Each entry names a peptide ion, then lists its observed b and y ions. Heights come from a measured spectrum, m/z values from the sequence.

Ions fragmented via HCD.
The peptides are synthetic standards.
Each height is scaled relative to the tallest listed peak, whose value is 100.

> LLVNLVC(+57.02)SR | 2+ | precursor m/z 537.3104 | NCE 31
1) 847.445|100 = y(7)
2) 748.377|96 = y(6)
3) 227.175|70 = b(2)
4) 521.250|51 = y(4)
5) 634.334|31 = y(5)
6) 422.182|25 = y(3)
7) 960.530|10 = y(8)
8) 326.244|6 = b(3)
9) 440.287|6 = b(4)
10) 175.119|4 = y(1)
11) 262.151|4 = y(2)
12) 424.226|4 = y(7)(2+)
13) 553.371|3 = b(5)

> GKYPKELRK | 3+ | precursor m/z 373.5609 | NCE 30
1) 385.748|100 = y(6)(2+)
2) 545.341|68 = y(4)
3) 467.279|66 = y(7)(2+)
4) 673.436|32 = y(5)
5) 416.298|30 = y(3)
6) 186.124|26 = b(2)
7) 770.488|25 = y(6)
8) 349.187|15 = b(3)
9) 147.113|8 = y(1)
10) 337.221|8 = y(5)(2+)
11) 303.214|5 = y(2)
12) 208.653|3 = y(3)(2+)
13) 446.240|3 = b(4)
14) 531.327|3 = y(8)(2+)

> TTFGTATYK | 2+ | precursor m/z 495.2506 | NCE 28
1) 787.398|100 = y(7)
2) 640.330|52 = y(6)
3) 203.103|33 = b(2)
4) 888.446|8 = y(8)
5) 310.176|7 = y(2)
6) 394.203|7 = y(7)(2+)
7) 411.224|7 = y(3)
8) 583.309|7 = y(5)
9) 482.261|5 = y(4)
10) 147.113|4 = y(1)
11) 444.727|2 = y(8)(2+)

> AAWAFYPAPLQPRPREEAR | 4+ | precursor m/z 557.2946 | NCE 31
1) 506.283|100 = y(13)(3+)
2) 758.921|60 = y(13)(2+)
3) 560.637|39 = y(14)(3+)
4) 633.339|19 = y(16)(3+)
5) 674.876|18 = y(11)(2+)
6) 329.161|14 = b(3)
7) 609.660|13 = y(15)(3+)
8) 450.253|12 = y(11)(3+)
9) 710.394|9 = y(12)(2+)
10) 400.198|8 = b(4)
11) 840.452|6 = y(14)(2+)
12) 246.156|5 = y(2)
13) 473.932|4 = y(12)(3+)
14) 143.081|3 = b(2)
15) 695.366|3 = y(17)(3+)
16) 505.778|2 = y(8)(2+)
17) 547.266|2 = b(5)
18) 913.987|2 = y(15)(2+)
19) 175.119|1 = y(1)
20) 949.505|1 = y(16)(2+)

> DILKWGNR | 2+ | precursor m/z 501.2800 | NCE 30
1) 532.263|100 = y(4)
2) 660.358|55 = y(5)
3) 229.118|45 = b(2)
4) 773.442|35 = y(6)
5) 387.224|32 = y(6)(2+)
6) 346.183|24 = y(3)
7) 330.682|21 = y(5)(2+)
8) 443.767|11 = y(7)(2+)
9) 342.202|7 = b(3)
10) 175.119|5 = y(1)
11) 656.377|4 = b(5)

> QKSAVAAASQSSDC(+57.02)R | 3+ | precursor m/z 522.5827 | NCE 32
1) 624.241|100 = y(5)
2) 335.150|55 = y(2)
3) 839.331|36 = y(7)
4) 537.209|35 = y(4)
5) 752.299|26 = y(6)
6) 656.373|20 = b(7)
7) 328.690|13 = b(7)(2+)
8) 450.177|10 = y(3)
9) 585.336|10 = b(6)
10) 727.410|9 = b(8)
11) 910.368|9 = y(8)
12) 364.208|7 = b(8)(2+)
13) 175.119|4 = y(1)
14) 293.171|3 = b(6)(2+)
15) 376.653|3 = y(6)(2+)
16) 407.725|3 = b(9)(2+)
17) 814.442|3 = b(9)
18) 981.405|3 = y(9)
19) 269.108|2 = y(4)(2+)
20) 415.230|2 = b(4)
21) 420.169|2 = y(7)(2+)
22) 514.298|2 = b(5)

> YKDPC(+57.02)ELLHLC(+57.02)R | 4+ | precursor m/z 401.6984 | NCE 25
1) 480.908|100 = y(11)(3+)
2) 470.755|45 = y(7)(2+)
3) 599.297|45 = y(9)(2+)
4) 399.867|39 = y(9)(3+)
5) 293.150|32 = y(4)(2+)
6) 585.293|30 = y(4)
7) 448.234|29 = y(3)
8) 406.234|24 = y(6)(2+)
9) 349.692|23 = y(5)(2+)
10) 407.193|20 = b(3)
11) 550.771|18 = y(8)(2+)
12) 656.810|14 = y(10)(2+)
13) 335.150|11 = y(2)
14) 698.377|11 = y(5)
15) 292.166|6 = b(2)
16) 504.245|6 = b(4)
17) 175.119|5 = y(1)
18) 438.209|5 = y(10)(3+)
19) 332.642|3 = b(5)(2+)
20) 811.461|3 = y(6)
21) 204.100|2 = b(3)(2+)
22) 397.163|2 = b(6)(2+)
23) 664.276|2 = b(5)
24) 793.319|2 = b(6)
25) 940.503|2 = y(7)
26) 367.516|1 = y(8)(3+)
27) 453.705|1 = b(7)(2+)
28) 906.403|1 = b(7)

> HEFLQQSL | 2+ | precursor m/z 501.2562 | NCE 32
1) 527.261|100 = b(4)
2) 655.320|76 = b(5)
3) 414.177|66 = b(3)
4) 219.134|57 = y(2)
5) 132.102|56 = y(1)
6) 267.109|49 = b(2)
7) 110.071|32 = immonium H
8) 783.378|23 = b(6)
9) 328.164|14 = b(5)(2+)
10) 264.134|5 = b(4)(2+)
11) 435.709|5 = b(7)(2+)
12) 870.410|5 = b(7)
13) 347.193|4 = y(3)

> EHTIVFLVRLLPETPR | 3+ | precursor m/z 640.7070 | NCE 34
1) 827.506|100 = y(14)(2+)
2) 267.109|45 = b(2)
3) 720.440|41 = y(12)(2+)
4) 776.982|41 = y(13)(2+)
5) 670.906|25 = y(11)(2+)
6) 599.315|17 = y(5)
7) 175.119|14 = y(1)
8) 373.219|12 = y(3)
9) 597.372|9 = y(10)(2+)
10) 368.156|8 = b(3)
11) 712.399|5 = y(6)
12) 272.172|4 = y(2)
13) 825.483|4 = y(7)
14) 491.296|3 = y(8)(2+)
15) 300.161|2 = y(5)(2+)

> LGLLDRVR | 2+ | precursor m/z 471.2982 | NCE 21
1) 430.288|100 = y(3)
2) 512.308|62 = b(5)
3) 767.477|43 = b(7)
4) 175.119|36 = y(1)
5) 386.245|17 = y(6)(2+)
6) 284.197|14 = b(3)
7) 414.756|14 = y(7)(2+)
8) 658.399|9 = y(5)
9) 668.409|9 = b(6)
10) 171.113|8 = b(2)
11) 545.315|8 = y(4)
12) 274.187|7 = y(2)
13) 329.703|7 = y(5)(2+)

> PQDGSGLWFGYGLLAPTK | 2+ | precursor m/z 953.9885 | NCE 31
1) 345.213|100 = y(3)
2) 226.119|40 = b(2)
3) 416.250|40 = y(4)
4) 341.146|35 = b(3)
5) 919.525|30 = y(9)
6) 1066.593|24 = y(10)
7) 1252.672|23 = y(11)
8) 699.440|15 = y(7)
9) 147.113|13 = y(1)
10) 248.160|13 = y(2)
11) 529.334|13 = y(5)
12) 655.305|11 = b(7)
13) 398.167|8 = b(4)
14) 841.384|8 = b(8)
15) 485.199|6 = b(5)
16) 988.452|6 = b(9)
17) 1422.778|6 = y(13)
18) 862.503|5 = y(8)
19) 1265.559|5 = b(12)
20) 542.221|4 = b(6)
21) 642.419|4 = y(6)
22) 1378.643|4 = b(13)
23) 1566.832|4 = y(15)
24) 1681.858|4 = y(16)
25) 1365.757|3 = y(12)
26) 1045.474|2 = b(10)
27) 1562.764|2 = b(15)

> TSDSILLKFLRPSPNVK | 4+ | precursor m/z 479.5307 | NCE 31
1) 605.356|100 = y(16)(3+)
2) 576.345|80 = y(15)(3+)
3) 706.443|74 = y(12)(2+)
4) 649.901|62 = y(11)(2+)
5) 593.359|58 = y(10)(2+)
6) 538.003|42 = y(14)(3+)
7) 529.311|35 = y(9)(2+)
8) 147.113|21 = y(1)
9) 189.087|20 = b(2)
10) 508.992|17 = y(13)(3+)
11) 471.298|16 = y(12)(3+)
12) 806.501|15 = y(14)(2+)
13) 762.985|14 = y(13)(2+)
14) 641.362|10 = y(6)
15) 246.181|6 = y(2)
16) 455.777|6 = y(8)(2+)
17) 1057.615|6 = y(9)
18) 457.277|5 = y(4)
19) 395.908|4 = y(10)(3+)
20) 433.603|4 = y(11)(3+)
21) 590.337|4 = b(16)(3+)
22) 391.146|2 = b(4)
23) 399.235|2 = y(7)(2+)
24) 797.463|2 = y(7)
25) 835.467|2 = b(15)(2+)
26) 864.014|2 = y(15)(2+)
27) 910.547|2 = y(8)
28) 1185.710|2 = y(10)
29) 304.114|1 = b(3)
30) 504.230|1 = b(5)

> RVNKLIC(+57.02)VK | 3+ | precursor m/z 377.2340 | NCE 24
1) 519.296|100 = y(4)
2) 498.315|68 = b(4)
3) 306.203|42 = b(5)(2+)
4) 406.212|36 = y(3)
5) 632.380|31 = y(5)
6) 370.220|19 = b(3)
7) 147.113|14 = y(1)
8) 316.694|14 = y(5)(2+)
9) 246.181|7 = y(2)
10) 256.177|7 = b(2)
11) 611.399|7 = b(5)
12) 362.745|6 = b(6)(2+)
13) 492.295|5 = b(8)(2+)
14) 380.741|4 = y(6)(2+)
15) 249.661|2 = b(4)(2+)
16) 260.152|2 = y(4)(2+)
17) 724.483|1 = b(6)

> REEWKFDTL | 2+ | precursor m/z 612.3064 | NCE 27
1) 496.235|100 = b(7)(2+)
2) 546.759|67 = b(8)(2+)
3) 729.368|67 = b(5)
4) 233.150|33 = y(2)
5) 601.273|33 = b(4)
6) 876.436|33 = b(6)
7) 991.463|33 = b(7)
8) 415.194|17 = b(3)